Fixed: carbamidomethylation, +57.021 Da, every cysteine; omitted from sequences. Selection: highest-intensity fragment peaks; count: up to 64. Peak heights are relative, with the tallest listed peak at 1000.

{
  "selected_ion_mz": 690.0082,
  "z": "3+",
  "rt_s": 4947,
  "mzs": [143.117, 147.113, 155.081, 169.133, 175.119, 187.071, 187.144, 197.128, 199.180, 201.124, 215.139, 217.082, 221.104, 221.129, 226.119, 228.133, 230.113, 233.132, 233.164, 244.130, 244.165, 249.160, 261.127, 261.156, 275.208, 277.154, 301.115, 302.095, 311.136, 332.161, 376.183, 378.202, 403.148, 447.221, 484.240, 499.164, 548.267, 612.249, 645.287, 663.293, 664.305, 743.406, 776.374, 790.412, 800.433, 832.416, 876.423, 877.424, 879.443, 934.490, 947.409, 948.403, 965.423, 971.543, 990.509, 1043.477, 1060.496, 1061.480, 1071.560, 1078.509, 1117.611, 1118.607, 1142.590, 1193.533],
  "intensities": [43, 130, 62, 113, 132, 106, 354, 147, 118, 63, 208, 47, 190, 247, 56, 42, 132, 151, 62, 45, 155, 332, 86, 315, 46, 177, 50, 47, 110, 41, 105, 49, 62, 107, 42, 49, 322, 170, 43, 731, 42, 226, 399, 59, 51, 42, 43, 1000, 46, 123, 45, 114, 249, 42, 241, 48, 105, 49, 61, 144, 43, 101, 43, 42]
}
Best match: LYTTNADGELITIDTADNK - 0.99
Formula: C88H142N22O35 | Backbone bonds with an ion: 12 of 18 | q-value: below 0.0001 | Source protein: Uncharacterized protein YncE (yncE, Q8X9X2)
Annotated peaks:
147.113 → y1
187.071 → internal AD
187.144 → internal IT-CO
197.128 → internal IT-H2O
215.139 → internal IT
217.082 → internal DT
244.130 → y2-NH3
249.160 → a2
261.156 → y2
277.154 → b2
301.115 → internal NAD
302.095 → internal DGE
376.183 → y3
378.202 → b3
403.148 → internal DTAD
447.221 → y4
548.267 → y5
645.287 → y6-H2O
663.293 → y6
776.374 → y7
877.424 → y8
947.409 → b9-H2O
948.403 → b9-NH3
965.423 → b9
990.509 → y9
1060.496 → b10-H2O
1061.480 → b10-NH3
1078.509 → b10

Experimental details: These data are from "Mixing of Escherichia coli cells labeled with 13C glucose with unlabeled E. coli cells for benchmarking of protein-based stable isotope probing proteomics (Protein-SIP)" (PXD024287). Sample: Escherichia coli. Conditions of this sample: strain: K-12; material: cell pellet; medium: M9 minimal medium with glucose. Proteolysis was carried out with trypsin. Mass spectrometer Q Exactive Plus, fragmentation HCD.